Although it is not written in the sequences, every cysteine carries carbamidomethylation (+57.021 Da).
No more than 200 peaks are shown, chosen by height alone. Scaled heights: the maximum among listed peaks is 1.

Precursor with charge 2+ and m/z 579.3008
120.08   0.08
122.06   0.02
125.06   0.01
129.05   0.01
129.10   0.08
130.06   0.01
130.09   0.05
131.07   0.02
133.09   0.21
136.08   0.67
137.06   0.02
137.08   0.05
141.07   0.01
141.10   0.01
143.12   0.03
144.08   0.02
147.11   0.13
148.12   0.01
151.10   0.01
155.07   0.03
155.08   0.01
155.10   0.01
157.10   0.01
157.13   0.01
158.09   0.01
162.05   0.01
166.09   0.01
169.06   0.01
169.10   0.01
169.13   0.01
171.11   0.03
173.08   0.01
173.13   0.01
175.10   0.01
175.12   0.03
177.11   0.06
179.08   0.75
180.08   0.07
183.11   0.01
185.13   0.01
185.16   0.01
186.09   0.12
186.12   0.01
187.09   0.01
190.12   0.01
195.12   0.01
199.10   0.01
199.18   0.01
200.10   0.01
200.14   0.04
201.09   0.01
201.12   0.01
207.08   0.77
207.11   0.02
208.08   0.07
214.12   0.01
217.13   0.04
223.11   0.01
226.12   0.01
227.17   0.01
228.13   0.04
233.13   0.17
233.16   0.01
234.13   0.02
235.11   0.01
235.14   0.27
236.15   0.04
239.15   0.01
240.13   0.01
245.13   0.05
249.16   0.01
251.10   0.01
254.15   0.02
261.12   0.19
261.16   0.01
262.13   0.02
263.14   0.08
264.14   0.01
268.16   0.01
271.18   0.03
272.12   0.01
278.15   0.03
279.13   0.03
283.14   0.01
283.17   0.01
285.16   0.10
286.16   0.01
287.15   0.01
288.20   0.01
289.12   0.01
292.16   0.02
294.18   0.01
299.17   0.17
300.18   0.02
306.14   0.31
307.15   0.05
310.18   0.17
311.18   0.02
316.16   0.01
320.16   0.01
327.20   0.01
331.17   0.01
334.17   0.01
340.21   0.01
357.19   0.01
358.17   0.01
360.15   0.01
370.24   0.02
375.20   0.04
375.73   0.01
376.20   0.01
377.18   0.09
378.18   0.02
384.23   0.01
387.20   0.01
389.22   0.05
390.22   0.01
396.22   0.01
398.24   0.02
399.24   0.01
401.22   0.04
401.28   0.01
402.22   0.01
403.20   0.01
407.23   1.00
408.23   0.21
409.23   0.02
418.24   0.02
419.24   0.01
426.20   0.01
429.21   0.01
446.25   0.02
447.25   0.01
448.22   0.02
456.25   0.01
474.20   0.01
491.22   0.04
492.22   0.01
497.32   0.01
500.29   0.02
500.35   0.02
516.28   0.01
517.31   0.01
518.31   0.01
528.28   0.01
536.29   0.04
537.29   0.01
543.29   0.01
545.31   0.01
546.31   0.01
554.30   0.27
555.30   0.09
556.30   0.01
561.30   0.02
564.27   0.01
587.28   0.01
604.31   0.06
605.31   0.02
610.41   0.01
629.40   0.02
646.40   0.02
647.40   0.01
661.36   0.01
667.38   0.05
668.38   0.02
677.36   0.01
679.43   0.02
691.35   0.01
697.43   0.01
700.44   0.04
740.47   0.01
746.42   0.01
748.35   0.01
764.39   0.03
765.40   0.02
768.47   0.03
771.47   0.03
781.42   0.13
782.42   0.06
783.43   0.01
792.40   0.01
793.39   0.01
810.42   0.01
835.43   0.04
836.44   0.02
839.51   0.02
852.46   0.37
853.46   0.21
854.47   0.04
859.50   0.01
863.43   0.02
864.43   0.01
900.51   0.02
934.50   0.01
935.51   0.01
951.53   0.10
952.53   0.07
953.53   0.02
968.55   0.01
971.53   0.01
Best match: (carb)-YVANLFPYK (0.70) or (carb)-YVANIFPYK (0.30)
Measured neutral mass: 1156.587 Da
Peak labels under the best match: 147.11 -> y1 | 310.18 -> y2 | 407.23 -> y3 | 554.30 -> y4 | 667.38 -> y5 | 781.42 -> y6 | 852.46 -> y7 | 951.53 -> y8 | 207.08 -> b1 | 306.14 -> b2 | 377.18 -> b3 | 491.22 -> b4 | 604.31 -> b5 | 129.10 -> y1-H2O | 130.09 -> y1-NH3 | 292.16 -> y2-H2O | 389.22 -> y3-H2O | 536.29 -> y4-H2O | 764.39 -> y6-NH3 | 835.43 -> y7-NH3 | 934.50 -> y8-NH3 | 474.20 -> b4-NH3 | 587.28 -> b5-NH3 | 179.08 -> a1 | 278.15 -> a2 | 143.12 -> int. VA-CO | 158.09 -> int. AN-CO | 171.11 -> int. VA | 186.09 -> int. AN | 200.14 -> int. NL-CO | 217.13 -> int. FP-CO | 228.13 -> int. NL | 233.13 -> int. PY-CO | 233.16 -> int. LF-CO | 245.13 -> int. FP | 261.12 -> int. PY | 261.16 -> int. LF | 285.16 -> int. VAN | 299.17 -> int. ANL | 375.20 -> int. NLF | 398.24 -> int. VANL | 120.08 -> Imm-F | 136.08 -> Imm-Y | 137.08 -> Imm-Y 13C | 148.12 -> y1 13C | 180.08 -> a1 13C | 187.09 -> int. AN 13C | 208.08 -> b1 13C | 234.13 -> int. PY-CO 13C | 262.13 -> int. PY 13C | 286.16 -> int. VAN 13C | 300.18 -> int. ANL 13C | 307.15 -> b2 13C | 311.18 -> y2 13C | 376.20 -> int. NLF 13C | 378.18 -> b3 13C | 390.22 -> y3-H2O 13C | 399.24 -> int. VANL 13C | 408.23 -> y3 13C | 409.23 -> y3 13C2 | 492.22 -> b4 13C | 537.29 -> y4-H2O 13C | 555.30 -> y4 13C | 556.30 -> y4 13C2 | 605.31 -> b5 13C | 668.38 -> y5 13C | 765.40 -> y6-NH3 13C | 782.42 -> y6 13C | 783.43 -> y6 13C2 | 836.44 -> y7-NH3 13C | 853.46 -> y7 13C | 854.47 -> y7 13C2 | 935.51 -> y8-NH3 13C | 952.53 -> y8 13C | 953.53 -> y8 13C2

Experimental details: organism=Homo sapiens. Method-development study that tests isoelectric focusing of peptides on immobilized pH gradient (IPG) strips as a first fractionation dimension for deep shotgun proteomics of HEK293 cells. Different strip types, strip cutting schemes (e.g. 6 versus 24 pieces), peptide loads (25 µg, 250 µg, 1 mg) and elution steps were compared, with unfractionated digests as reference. Sample conditions: run type: fraction series; strain: HEK293; material: cells; dose: 250 µg peptide; fraction: 05. The digest was prepared with trypsin. The fragmentation method was HCD.